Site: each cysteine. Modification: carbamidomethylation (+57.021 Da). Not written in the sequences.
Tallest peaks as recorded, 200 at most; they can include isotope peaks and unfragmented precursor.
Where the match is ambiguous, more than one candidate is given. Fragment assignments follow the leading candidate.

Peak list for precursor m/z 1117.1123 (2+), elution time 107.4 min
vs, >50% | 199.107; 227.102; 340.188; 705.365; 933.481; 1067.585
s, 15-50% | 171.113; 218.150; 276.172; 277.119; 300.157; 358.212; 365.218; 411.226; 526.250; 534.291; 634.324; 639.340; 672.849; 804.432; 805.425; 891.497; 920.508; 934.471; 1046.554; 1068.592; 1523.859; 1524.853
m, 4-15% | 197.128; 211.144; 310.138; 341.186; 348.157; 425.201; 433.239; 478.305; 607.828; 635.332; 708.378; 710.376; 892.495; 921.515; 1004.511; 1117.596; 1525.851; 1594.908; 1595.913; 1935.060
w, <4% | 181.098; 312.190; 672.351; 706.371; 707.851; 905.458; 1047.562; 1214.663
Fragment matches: 171.113 -> a2+ | 181.098 -> b2-H2O+ | 199.107 -> b2+ | 218.150 -> y2+ | 300.157 -> b3+ | 340.188 -> internal-PEI | 348.157 -> internal-FEA | 358.212 -> internal-PLF | 365.218 -> y3+ | 411.226 -> internal-PEIA | 478.305 -> y4+ | 526.250 -> b5+ | 634.324 -> internal-PLFFE | 635.332 -> internal-PLFFE isotope | 639.340 -> b6+ | 705.365 -> internal-PLFFEA | 706.371 -> internal-PLFFEA isotope | 710.376 -> b7+ | 920.508 -> b9+ | 921.515 -> b9+ isotope | 1067.585 -> b10+ | 1068.592 -> b10+ isotope | 1214.663 -> b11+ | 1523.859 -> y13+ | 1524.853 -> y13+ isotope | 1525.851 -> y13+ 2nd isotope | 1594.908 -> y14+ | 1595.913 -> y14+ isotope
Likeliest peptide: TPTPEIAPLFFEAVEILFKA
Confidence in the match: 95%
Also possible: PTTPEIAPLFFEAVEILFKA, probability 5%
These differ by one swap of neighbours.
PTMs: none | Chemical formula: C109H165N21O29 | Calculated mass: 2232.2082 Da | Bond coverage: 11 of 19 | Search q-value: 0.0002 | Precursor neutral mass: 2232.210 Da

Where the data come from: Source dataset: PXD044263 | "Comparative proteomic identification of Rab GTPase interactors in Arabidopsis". Sample species: Arabidopsis thaliana. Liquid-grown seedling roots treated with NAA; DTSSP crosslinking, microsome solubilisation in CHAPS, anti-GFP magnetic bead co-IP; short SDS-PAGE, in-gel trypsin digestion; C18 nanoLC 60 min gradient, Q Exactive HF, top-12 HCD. Experimental condition: strain: Col-0; material: roots; treatment: naphthyl acetic acid; dose: 5 µM; time: 3 days after treatment (17 days growth); medium: 0.3x Murashige and Skoog, 1% sucrose, liquid; extract: anti-GFP co-immunoprecipitation of crosslinked microsomes. Proteins were digested with trypsin.